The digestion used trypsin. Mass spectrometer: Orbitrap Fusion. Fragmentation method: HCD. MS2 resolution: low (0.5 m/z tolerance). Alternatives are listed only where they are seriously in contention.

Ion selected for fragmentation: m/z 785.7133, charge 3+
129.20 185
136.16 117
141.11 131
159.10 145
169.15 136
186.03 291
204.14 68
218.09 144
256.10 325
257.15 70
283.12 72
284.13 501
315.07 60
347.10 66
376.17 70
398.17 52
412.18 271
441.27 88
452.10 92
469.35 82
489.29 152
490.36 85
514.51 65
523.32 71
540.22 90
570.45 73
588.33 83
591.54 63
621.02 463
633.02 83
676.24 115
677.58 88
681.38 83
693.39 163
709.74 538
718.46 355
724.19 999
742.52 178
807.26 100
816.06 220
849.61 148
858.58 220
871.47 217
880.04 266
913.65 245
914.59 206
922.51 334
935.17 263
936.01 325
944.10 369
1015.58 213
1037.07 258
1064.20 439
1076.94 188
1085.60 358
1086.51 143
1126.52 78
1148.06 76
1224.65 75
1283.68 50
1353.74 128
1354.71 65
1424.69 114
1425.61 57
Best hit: ANPWQQFAETHNK(carb)GDRVEGK
Estimated confidence: 0.75
Observed mass: 2354.118 Da
Matched peaks:
ion	m/z
y2	204.14
y5	588.33
y9^2	523.32
y11	1283.68
y13^2	742.52
y14^2	816.06
y15^2	880.04
y16^2	944.10
y17^2	1037.07
y18^2	1085.60
y18^3	724.19
b2	186.03
b3	283.12
b4	469.35
b12	1424.69
y1-H2O	129.20
y3-H2O	315.07
y5-H2O	570.45
y16-H2O^2	935.17
b2-NH3	169.15
b4-NH3	452.10
a4	441.27
W immonium	159.10
b12 iso1	1425.61